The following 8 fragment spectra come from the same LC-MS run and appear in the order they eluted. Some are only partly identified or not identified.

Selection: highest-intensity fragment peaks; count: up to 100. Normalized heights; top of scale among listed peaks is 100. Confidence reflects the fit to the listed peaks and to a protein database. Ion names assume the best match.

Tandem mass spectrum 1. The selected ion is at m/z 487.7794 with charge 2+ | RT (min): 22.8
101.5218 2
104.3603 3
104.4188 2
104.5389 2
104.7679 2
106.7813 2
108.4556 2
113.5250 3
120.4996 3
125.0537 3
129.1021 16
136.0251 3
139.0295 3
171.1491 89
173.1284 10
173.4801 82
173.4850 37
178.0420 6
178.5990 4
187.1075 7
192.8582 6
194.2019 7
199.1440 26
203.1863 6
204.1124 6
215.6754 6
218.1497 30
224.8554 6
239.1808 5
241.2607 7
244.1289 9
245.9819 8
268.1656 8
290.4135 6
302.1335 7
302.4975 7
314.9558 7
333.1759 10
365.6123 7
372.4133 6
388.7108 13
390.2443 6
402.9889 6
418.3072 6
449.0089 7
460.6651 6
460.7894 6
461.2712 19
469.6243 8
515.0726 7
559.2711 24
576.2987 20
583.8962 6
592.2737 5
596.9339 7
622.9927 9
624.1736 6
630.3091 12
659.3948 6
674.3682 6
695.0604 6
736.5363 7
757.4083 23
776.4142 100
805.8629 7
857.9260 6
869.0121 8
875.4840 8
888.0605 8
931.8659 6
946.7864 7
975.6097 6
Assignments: 129.1021: y1-H2O, 171.1491: a2, 187.1075: int VS, 199.1440: b2, 218.1497: y2, 244.1289: int DK, 268.1656: b3-H2O, 333.1759: y3, 388.7108: y7++, 461.2712: y4, 559.2711: y5-NH3, 576.2987: y5, 757.4083: b7, 776.4142: y7, 875.4840: y8
Peptide candidates:
* VVSIDKDAK [secure, 99%]
Elemental formula: C42H75N11O15; Calculated monoisotopic mass: 973.5444 Da; Cleavages seen: 6 of 8; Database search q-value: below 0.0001

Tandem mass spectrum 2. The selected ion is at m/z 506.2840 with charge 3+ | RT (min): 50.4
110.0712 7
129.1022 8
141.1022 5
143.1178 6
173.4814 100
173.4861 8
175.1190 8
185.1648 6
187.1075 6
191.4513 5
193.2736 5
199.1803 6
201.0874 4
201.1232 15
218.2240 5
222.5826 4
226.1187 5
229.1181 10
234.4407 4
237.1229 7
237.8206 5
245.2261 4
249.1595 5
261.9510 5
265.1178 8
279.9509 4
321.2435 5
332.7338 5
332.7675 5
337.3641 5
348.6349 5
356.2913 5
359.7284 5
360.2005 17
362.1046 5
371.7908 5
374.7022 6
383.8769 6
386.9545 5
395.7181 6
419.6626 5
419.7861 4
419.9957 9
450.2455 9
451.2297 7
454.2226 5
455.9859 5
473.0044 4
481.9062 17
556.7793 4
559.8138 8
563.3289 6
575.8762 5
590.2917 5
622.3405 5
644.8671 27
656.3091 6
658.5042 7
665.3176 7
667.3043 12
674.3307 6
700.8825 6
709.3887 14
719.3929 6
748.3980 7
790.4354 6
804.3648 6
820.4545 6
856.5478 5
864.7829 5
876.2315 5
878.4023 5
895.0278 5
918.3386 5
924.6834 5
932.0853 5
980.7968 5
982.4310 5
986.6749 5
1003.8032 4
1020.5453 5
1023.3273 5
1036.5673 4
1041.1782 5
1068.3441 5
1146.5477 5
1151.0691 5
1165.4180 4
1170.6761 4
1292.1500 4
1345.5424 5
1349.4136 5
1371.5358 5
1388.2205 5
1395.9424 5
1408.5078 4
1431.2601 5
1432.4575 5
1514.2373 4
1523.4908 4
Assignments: 110.0712: immonium H, 129.1022: y1-H2O, 201.1232: a2, 229.1181: b2, 559.8138: y9++, 644.8671: y11++, 709.3887: y12++, 820.4545: y6
Peptide candidates:
* VEAVQVAHRPWPK [uncertain, 40%]
* VEGVM[Oxidation]RGLGLARSR [outside chance, 5%]
* anything else [uncertain, 55%]
More than one sequence is compatible with the scan.
Probably mixed in: APQAAGTIHTDFER, charge 3, m/z 505.25; its peaks: 175.1190: y1, 451.2297: y3, 667.3043: y5, 804.3648: y6, 1146.5477: y10

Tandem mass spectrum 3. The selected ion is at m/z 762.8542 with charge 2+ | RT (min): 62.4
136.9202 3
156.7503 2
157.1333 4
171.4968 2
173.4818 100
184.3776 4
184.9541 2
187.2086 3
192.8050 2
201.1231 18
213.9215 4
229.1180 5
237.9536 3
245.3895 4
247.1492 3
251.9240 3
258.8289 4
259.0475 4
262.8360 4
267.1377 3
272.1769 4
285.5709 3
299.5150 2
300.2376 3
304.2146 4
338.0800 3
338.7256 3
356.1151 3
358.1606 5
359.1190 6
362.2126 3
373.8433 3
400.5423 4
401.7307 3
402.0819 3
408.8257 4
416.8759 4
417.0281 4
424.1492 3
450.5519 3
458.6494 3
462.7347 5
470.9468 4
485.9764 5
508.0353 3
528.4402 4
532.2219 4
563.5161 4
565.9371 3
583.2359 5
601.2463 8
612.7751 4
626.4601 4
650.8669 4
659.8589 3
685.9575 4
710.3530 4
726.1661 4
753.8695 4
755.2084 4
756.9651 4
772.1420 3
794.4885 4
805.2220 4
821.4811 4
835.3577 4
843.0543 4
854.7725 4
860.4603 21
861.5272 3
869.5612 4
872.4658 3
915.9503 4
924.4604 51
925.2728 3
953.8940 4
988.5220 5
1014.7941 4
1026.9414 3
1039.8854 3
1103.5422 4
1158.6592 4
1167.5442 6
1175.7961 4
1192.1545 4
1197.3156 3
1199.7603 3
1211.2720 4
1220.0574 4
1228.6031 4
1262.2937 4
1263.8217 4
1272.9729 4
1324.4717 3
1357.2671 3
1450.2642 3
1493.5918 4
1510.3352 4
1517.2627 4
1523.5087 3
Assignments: 201.1231: a2, 229.1180: b2, 358.1606: b3, 462.7347: y8++, 583.2359: b6-H2O, 601.2463: b6, 860.4603: y8-CH4SO, 924.4604: y8, 988.5220: y10-CH4SO, 1103.5422: y11-CH4SO, 1167.5442: y11
Peptide candidates:
* DLEDGAPTAAVM[Oxidation]YR [uncertain, 60%]
* anything else [uncertain, 40%]

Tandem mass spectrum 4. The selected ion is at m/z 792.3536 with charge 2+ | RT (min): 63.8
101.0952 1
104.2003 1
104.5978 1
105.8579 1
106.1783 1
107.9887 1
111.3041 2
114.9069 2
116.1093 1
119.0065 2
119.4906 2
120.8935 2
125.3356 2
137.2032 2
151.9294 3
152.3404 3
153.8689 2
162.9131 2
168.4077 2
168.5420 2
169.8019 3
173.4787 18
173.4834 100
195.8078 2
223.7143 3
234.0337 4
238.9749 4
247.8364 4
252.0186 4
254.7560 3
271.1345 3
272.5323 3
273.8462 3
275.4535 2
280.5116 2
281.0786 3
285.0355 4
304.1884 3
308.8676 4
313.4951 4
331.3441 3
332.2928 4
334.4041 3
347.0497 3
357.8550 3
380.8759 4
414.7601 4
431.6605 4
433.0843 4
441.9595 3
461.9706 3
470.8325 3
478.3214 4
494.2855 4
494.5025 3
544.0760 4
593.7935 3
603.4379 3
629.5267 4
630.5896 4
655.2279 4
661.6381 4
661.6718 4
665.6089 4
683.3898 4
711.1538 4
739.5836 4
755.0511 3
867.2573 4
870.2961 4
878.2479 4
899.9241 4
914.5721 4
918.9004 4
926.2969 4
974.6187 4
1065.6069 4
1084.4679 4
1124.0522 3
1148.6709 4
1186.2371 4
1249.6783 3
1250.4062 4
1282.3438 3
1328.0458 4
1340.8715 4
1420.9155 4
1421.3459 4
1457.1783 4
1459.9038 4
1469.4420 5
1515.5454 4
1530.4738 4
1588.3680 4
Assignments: 1084.4679: y10
Peptide candidates:
* DAEALGDM[Oxidation]AGEYVAR [uncertain, 55%]
* anything else [uncertain, 45%]

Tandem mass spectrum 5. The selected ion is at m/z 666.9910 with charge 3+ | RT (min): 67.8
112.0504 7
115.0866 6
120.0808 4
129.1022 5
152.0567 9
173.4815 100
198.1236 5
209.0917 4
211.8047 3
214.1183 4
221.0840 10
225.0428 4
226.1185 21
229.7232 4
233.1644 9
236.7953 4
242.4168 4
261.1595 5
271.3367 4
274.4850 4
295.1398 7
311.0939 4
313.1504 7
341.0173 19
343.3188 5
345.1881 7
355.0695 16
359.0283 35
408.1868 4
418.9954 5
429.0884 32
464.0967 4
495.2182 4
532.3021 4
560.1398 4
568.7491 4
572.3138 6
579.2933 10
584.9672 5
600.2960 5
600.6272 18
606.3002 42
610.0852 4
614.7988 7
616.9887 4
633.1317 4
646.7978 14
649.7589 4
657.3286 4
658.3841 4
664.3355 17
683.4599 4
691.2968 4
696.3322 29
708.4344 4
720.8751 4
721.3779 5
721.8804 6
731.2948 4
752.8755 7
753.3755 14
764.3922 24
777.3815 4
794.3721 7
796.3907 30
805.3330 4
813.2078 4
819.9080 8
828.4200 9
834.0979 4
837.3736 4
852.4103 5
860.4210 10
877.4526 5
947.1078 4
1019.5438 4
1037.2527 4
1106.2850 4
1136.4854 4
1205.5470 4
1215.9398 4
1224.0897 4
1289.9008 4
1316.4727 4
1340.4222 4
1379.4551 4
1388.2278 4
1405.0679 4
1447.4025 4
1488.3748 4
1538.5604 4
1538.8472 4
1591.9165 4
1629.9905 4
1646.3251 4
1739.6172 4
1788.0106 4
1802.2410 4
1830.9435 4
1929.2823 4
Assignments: 345.1881: y3-CH4SO, 408.1868: b4, 495.2182: b5, 568.7491: y10++, 606.3002: y16+++, 614.7988: y11-CH4SO++, 646.7978: y11++, 664.3355: y12-CH4SO++, 696.3322: y12++, 720.8751: y13-CH4SO++, 721.3779: y13-CH4SO++ M+1, 721.8804: y13-CH4SO++ M+2, 752.8755: y13++, 764.3922: y14-CH4SO++, 796.3907: y14++, 805.3330: y7-CH4SO, 828.4200: y15-CH4SO++, 860.4210: y15++, 1136.4854: y10
Peptide candidates:
* [Gln->pyro-Glu]-QAPQSLVRPGIDTEDSM[Oxidation]R [probable, 90%]
Elemental formula: C82H135N25O31S; Calculated monoisotopic mass: 1997.9477 Da; Cleavages seen: 7 of 17; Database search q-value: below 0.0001; Protein match: coproporphyrinogen oxidase (Cpx1, Q9S7V1); Species: Chlamydomonas reinhardtii

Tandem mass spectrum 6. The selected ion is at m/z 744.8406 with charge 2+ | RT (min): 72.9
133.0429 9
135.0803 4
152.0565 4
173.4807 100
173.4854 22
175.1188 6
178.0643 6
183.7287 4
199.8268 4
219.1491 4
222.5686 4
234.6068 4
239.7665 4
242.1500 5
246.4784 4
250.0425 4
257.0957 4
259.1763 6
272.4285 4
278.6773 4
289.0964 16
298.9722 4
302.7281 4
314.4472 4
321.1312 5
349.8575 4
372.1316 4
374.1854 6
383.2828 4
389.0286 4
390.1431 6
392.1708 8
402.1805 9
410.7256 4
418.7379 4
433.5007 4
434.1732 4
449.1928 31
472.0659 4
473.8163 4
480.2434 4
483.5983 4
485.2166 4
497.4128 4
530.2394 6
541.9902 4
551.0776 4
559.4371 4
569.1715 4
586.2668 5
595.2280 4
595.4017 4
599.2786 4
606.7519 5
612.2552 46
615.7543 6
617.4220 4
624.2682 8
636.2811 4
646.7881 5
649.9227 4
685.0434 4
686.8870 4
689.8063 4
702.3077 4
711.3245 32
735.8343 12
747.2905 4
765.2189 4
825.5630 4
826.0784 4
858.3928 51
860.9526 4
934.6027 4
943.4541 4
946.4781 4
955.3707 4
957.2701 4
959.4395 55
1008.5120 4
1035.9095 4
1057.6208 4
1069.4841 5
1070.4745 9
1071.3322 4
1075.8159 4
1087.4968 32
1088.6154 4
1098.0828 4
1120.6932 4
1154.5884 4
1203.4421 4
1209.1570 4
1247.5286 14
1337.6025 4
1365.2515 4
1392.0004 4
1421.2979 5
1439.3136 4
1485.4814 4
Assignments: nothing assigned
Peptide candidates: no peptide assigned

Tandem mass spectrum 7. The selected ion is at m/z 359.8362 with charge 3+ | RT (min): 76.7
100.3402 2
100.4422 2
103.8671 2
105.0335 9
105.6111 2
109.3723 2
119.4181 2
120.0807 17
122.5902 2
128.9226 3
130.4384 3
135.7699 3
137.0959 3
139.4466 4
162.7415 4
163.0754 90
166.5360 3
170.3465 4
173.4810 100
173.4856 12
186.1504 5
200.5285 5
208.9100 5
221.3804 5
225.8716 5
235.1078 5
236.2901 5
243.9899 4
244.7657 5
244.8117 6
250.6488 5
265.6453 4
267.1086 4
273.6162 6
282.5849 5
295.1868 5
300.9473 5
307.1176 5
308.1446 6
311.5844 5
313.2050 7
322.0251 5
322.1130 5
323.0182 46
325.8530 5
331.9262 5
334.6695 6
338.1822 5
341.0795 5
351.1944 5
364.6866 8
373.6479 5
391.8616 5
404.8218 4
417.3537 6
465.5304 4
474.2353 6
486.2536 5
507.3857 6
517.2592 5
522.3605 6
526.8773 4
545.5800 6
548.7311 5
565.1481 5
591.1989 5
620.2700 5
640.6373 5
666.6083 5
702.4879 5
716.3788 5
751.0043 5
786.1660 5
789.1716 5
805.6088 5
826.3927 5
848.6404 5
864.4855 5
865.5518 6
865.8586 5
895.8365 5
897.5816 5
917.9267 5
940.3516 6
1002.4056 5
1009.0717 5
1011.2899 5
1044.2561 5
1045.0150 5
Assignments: nothing assigned
Peptide candidates: not identified

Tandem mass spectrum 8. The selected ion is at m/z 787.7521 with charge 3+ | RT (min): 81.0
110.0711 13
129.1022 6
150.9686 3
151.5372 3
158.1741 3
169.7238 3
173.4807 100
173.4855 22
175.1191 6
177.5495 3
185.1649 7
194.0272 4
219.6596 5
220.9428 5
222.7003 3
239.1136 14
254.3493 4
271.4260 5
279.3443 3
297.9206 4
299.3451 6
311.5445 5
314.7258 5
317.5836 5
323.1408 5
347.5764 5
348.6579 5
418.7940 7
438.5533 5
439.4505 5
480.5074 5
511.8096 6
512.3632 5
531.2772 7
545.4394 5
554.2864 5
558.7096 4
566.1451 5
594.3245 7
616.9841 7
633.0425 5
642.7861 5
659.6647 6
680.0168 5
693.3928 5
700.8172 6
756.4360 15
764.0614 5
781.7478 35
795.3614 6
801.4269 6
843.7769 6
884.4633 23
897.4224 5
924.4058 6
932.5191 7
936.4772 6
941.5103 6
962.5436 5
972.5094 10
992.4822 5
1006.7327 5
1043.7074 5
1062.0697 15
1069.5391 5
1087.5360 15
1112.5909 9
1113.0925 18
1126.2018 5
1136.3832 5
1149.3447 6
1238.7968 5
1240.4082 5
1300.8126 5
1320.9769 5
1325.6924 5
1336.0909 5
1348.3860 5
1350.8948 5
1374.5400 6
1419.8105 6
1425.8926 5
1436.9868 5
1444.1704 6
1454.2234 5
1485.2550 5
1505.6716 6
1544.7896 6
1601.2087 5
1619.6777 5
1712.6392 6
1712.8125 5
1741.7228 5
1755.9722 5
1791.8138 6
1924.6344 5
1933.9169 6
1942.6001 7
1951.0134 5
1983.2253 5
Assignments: 110.0711: immonium H, 175.1191: y1, 239.1136: b2, 594.3245: b5, 756.4360: y7, 781.7478: p-H2O+++, 801.4269: b8-H2O, 884.4633: y17++, 932.5191: b9, 972.5094: y9, 1062.0697: y20++, 1087.5360: y10, 1112.5909: y21++, 1113.0925: y21++ M+1
Peptide candidates:
* HTIELPAGLVDKDESPQTAALR [probable, 90%]
Elemental formula: C102H169N29O35; Calculated monoisotopic mass: 2360.2336 Da; Cleavages seen: 8 of 21; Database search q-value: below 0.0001; Protein match: Nudix hydrolase domain-containing protein (CHLRE_16g658075v5, A0A2K3CTD0); Species: Chlamydomonas reinhardtii

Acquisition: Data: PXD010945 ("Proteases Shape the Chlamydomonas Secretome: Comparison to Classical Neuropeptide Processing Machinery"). Species sampled: Chlamydomonas reinhardtii. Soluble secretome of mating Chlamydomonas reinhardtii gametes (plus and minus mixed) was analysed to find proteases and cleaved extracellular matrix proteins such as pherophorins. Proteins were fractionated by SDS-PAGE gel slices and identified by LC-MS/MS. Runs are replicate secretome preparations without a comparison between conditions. Soluble mating secretome separated by SDS-PAGE, gel slices in-gel digested with trypsin; nanoUPLC C18 reversed-phase, 3-35% acetonitrile gradient, Orbitrap Fusion DDA; Mascot search. Conditions of this sample: material: soluble secretome of mating gametes; extract: SDS-PAGE gel slice, tryptic digest. The digesting enzyme was trypsin. MS/MS on Orbitrap Fusion, fragmentation by HCD.